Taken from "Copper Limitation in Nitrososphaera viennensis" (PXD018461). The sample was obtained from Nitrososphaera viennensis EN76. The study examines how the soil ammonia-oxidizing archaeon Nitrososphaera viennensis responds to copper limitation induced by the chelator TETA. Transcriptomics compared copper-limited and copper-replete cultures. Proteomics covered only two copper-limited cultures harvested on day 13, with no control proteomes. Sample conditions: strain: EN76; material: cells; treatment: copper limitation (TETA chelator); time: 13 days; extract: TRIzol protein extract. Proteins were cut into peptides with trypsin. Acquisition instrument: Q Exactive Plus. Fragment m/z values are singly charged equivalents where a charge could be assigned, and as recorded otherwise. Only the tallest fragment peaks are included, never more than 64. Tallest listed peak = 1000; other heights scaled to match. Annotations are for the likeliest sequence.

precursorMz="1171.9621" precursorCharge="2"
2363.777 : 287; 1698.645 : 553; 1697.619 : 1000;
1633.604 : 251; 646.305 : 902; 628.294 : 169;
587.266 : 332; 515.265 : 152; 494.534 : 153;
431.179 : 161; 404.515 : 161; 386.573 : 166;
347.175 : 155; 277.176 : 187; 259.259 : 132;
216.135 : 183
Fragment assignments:
mz,ion
1697.619,y20
216.135,b2
347.175,b3
515.265,b5
646.305,b6
628.294,b6-H2O
431.179,MPAM internal
Leading candidate: SKMPAMPPGGGGM[Oxidation]GGGMGGMGGMGME - unlikely, 15% / SKMPAMPPGGGGMGGGMGGMGGM[Oxidation]GME - unlikely, 10% / SKMPAMPPGGGGMGGGM[Oxidation]GGMGGMGME - unlikely, 10% / SKMPAMPPGGGGMGGGMGGM[Oxidation]GGMGME - unlikely, 10% / none of these - possible, 55%
These differ only in where the modification sits.
Measured neutral mass: 2341.910 Da